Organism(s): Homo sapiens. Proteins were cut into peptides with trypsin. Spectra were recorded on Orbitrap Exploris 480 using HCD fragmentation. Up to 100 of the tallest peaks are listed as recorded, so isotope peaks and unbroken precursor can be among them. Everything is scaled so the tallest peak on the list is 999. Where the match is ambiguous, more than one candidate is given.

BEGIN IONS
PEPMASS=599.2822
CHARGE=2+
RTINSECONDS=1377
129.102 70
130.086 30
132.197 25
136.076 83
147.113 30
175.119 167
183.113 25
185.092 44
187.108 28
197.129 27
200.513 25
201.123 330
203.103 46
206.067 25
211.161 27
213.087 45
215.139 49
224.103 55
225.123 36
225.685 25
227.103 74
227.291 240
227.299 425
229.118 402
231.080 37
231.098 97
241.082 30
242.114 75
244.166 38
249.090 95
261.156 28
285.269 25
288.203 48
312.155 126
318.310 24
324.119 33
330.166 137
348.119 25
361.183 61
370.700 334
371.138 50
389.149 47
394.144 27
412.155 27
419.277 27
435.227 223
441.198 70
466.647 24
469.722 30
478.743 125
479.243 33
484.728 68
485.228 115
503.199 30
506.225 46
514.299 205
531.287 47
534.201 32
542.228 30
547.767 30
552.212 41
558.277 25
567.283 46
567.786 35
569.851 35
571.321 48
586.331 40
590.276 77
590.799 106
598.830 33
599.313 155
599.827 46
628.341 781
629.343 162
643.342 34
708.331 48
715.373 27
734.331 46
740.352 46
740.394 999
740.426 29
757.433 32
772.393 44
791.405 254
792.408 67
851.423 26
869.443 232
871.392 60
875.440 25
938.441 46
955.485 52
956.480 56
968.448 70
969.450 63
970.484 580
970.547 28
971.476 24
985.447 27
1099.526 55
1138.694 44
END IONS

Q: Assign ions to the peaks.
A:
y1: 175.119
y3: 361.183
y5: 531.287
y6: 628.341
y7: 791.405
y8: 938.441
y8++: 469.722
b3-H2O: 242.114
b4-H2O: 389.149
b5-CH4SO: 506.225
b5-H2O: 552.212
precursor-CH4SO++: 567.283
precursor-H2O++: 590.276
immonium Y: 136.076
precursor-CH4SO++ isotope: 567.786
y6 isotope: 629.343
y7 isotope: 792.408

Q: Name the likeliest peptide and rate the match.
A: GTTM(ox)YPGIADR
ID confidence: very high, 99%

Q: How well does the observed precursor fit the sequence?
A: +0.2 ppm, based on a calculated m/z of 599.2821.